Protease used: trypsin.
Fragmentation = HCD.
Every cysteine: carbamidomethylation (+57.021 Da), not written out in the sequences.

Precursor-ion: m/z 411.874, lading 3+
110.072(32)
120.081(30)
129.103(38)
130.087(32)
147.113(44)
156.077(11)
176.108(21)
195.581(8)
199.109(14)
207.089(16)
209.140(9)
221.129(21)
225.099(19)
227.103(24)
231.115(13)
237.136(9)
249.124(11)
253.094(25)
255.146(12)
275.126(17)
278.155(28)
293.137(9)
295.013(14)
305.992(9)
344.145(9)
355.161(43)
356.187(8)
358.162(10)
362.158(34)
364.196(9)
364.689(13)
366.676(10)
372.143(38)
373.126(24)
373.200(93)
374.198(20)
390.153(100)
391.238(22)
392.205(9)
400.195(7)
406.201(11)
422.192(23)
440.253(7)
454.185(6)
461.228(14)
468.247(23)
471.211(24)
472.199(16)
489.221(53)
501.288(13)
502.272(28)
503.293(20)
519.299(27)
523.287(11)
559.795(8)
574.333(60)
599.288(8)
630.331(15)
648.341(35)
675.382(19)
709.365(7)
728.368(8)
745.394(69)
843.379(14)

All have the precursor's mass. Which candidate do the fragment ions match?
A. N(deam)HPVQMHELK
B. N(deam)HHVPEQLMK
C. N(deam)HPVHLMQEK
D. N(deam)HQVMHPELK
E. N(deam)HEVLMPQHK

B
Matches among the b and y ions: 3 for A, 15 for B, 4 for C, 3 for D and 4 for E.

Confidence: 0.99
What each peak is:
110.072	Imm-H
129.103	y1-H2O
130.087	y1-NH3
147.113	y1
195.581	b3(2+)
199.109	int. PE-CO
209.140	int. HV-CO
225.099	a2
227.103	int. PE
237.136	int. HV
253.094	b2
275.126	int. HH
278.155	y2
355.161	int. PEQ
358.162	b6(2+)
362.158	a3
364.196	y6-H2O(2+)
364.689	y6-NH3(2+)
372.143	b3-H2O
373.126	b3-NH3
373.200	y6(2+)
374.198	int. HHV
390.153	b3
391.238	y3
406.201	precursor-NH3(3+)
422.192	b7(2+)
461.228	a4
468.247	int. PEQL
471.211	b4-H2O
472.199	b4-NH3
489.221	b4
501.288	y4-H2O
502.272	y4-NH3
519.299	y4
559.795	y9(2+)
599.288	int. PEQLM
630.331	y5-H2O
648.341	y5
728.368	y6-NH3
745.394	y6
843.379	b7